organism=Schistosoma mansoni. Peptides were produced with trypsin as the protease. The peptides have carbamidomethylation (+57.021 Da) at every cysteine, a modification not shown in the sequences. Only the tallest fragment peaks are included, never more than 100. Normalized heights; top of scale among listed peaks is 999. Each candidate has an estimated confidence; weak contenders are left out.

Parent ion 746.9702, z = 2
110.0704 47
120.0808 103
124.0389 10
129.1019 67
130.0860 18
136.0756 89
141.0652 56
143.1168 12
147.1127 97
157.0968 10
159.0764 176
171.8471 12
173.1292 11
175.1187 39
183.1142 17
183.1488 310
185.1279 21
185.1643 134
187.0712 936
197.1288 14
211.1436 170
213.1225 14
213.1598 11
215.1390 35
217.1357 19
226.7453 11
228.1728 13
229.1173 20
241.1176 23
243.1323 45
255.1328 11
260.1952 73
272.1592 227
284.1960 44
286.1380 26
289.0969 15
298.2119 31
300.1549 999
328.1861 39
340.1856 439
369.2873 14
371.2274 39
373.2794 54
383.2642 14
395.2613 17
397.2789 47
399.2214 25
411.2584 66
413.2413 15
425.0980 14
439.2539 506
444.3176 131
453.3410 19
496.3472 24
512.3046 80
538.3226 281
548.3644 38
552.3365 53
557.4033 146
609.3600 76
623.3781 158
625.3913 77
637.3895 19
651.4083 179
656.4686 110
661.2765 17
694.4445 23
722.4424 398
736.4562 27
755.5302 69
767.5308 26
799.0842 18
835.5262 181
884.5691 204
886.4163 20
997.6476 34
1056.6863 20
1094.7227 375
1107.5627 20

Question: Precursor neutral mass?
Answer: Neutral mass = 2 × (m/z − 1.00728) = 1491.926 Da.

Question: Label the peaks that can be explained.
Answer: {"y1 +K": 147.1127, "y2 +L": 260.1952, "y3 +L": 373.2794, "y4 +A": 444.3176, "y5 +L": 557.4033, "y6 +V": 656.4686, "y7 +V": 755.5302, "y8 +E": 884.5691, "y9 +L": 997.6476, "y10 +P": 1094.7227, "b2 +GE": 187.0712, "b3 +L": 300.1549, "b4 +V": 399.2214, "b6 +PL": 609.3600, "y1-H2O": 129.1019, "y1-NH3": 130.0860, "a2": 159.0764, "a3": 272.1592, "a4": 371.2274, "internal PL-CO": 183.1488, "internal LA": 185.1279, "internal LV-CO": 185.1643, "internal VP": 197.1288, "internal PL": 211.1436, "internal LV": 213.1598, "internal EL-CO": 215.1390, "internal EV": 229.1173, "internal EL": 243.1323, "internal VLA": 284.1960, "internal LAL": 298.2119, "internal EVV": 328.1861, "internal PLE": 340.1856, "internal VVLA": 383.2642, "internal VLAL": 397.2789, "internal ELVP": 439.2539, "internal PLEVV": 538.3226, "internal PLEVVL": 651.4083}

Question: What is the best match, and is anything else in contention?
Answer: {"GELVPLEVVLALLK": 0.99}